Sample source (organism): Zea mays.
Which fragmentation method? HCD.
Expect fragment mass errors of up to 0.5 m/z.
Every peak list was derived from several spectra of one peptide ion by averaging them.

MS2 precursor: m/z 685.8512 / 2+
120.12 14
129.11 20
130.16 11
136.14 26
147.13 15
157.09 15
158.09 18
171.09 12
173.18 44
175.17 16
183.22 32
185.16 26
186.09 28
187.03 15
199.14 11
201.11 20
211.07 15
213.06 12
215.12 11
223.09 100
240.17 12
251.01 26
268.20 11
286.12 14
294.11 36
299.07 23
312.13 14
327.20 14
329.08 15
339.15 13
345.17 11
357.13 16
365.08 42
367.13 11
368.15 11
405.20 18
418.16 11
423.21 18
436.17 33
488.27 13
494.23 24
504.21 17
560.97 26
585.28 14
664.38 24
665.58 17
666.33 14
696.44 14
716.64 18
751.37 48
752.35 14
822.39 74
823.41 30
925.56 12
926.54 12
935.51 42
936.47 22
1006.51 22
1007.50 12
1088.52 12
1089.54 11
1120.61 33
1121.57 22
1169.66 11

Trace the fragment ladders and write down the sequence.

With a charge of 2+, the precursor at m/z 685.8512 amounts to 1369.688 Da as a neutral molecule.

y fragments, read from the C-terminus, starting with one water and one proton (19.018):
y1 147.13: +128.11 = K/Q
y2 294.11: +146.98 = F
y3 423.21: +129.10 = E
y4 494.23: +71.02 = A
y6 664.38: +170.15 = a mass that would fit A + V, or G + L/I
y7 751.37: +86.99 = S
y8 822.39: +71.02 = A
y9 935.51: +113.12 = L/I
y10 1006.51: +71.00 = A
y11 1120.61: +114.10 = N
From the end of the y ladder to the whole peptide (MH+): 250.09 = a mass that would fit C + F, or C + M(+15.99), or H + L/I, or S + Y

For the b series, read from the N-terminus and start from a proton (1.007):
b2 251.01: +250.00 = a mass that would fit C + F, or C + M(+15.99), or H + L/I, or S + Y
b3 365.08: +114.07 = N
b4 436.17: +71.09 = A

Result: {250.00}NALAS{170.15}AEF(K/Q), incomplete where a mass is shown. Leu and Ile weigh the same, so both are written L.

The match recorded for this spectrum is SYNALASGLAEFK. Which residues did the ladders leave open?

250.00: SY, 250.095 by calculation
170.15: GL, 170.106 by calculation
Calculated mass 1369.688 Da; observed 1369.688 Da.

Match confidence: very strong
Assigned peaks:
| m/z | ion |
|---|---|
| 147.13 | y1 +K |
| 294.11 | y2 +F |
| 423.21 | y3 +E |
| 494.23 | y4 +A |
| 664.38 | y6 +GL |
| 751.37 | y7 +S |
| 822.39 | y8 +A |
| 935.51 | y9 +L |
| 1006.51 | y10 +A |
| 1120.61 | y11 +N |
| 560.97 | y11(2+) |
| 251.01 | b2 +SY |
| 365.08 | b3 +N |
| 436.17 | b4 +A |
| 129.11 | y1-H2O |
| 405.20 | y3-H2O |
| 418.16 | b4-H2O |
| 223.09 | a2 |
| 120.12 | Imm-F |
| 136.14 | Imm-Y |
| 752.35 | y7+i |
| 823.41 | y8+i |
| 936.47 | y9+i |
| 1007.50 | y10+i |
| 1121.57 | y11+i |